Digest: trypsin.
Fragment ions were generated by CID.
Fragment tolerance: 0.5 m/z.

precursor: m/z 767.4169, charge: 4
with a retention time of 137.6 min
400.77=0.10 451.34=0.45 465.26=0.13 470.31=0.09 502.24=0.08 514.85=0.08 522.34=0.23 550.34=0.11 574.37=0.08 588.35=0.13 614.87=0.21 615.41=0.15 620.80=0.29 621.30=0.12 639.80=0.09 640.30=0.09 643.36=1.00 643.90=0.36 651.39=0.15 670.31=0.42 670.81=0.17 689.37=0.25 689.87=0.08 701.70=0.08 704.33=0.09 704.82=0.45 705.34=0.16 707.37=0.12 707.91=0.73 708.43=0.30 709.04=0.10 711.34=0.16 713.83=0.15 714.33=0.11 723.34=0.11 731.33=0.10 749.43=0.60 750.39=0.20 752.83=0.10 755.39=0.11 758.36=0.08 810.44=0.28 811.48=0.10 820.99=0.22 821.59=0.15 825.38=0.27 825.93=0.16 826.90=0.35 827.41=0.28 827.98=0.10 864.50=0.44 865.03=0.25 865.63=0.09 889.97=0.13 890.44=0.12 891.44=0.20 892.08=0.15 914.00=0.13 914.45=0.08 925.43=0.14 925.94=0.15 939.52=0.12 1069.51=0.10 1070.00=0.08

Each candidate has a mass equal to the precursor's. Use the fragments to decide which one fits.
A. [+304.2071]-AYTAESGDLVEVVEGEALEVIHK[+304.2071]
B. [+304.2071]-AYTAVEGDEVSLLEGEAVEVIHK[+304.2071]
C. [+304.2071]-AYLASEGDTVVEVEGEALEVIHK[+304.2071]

Candidate B: [+304.2071]-AYTAVEGDEVSLLEGEAVEVIHK[+304.2071]. The matched b and y ions number 8 for A, 18 for B and 9 for C.

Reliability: secure
Peak labels:
y1: 451.34
y2: 588.35
b3: 640.30
y9^2: 643.36
b11-H2O^2: 704.82
y10^2: 707.91
b4: 711.34
b11^2: 713.83
b5: 810.44
b5 13C: 811.48
y12^2: 820.99
b13^2: 826.90
y13^2: 864.50
b14^2: 891.44
y14^2: 914.00
b6: 939.52
b18^2: 1069.51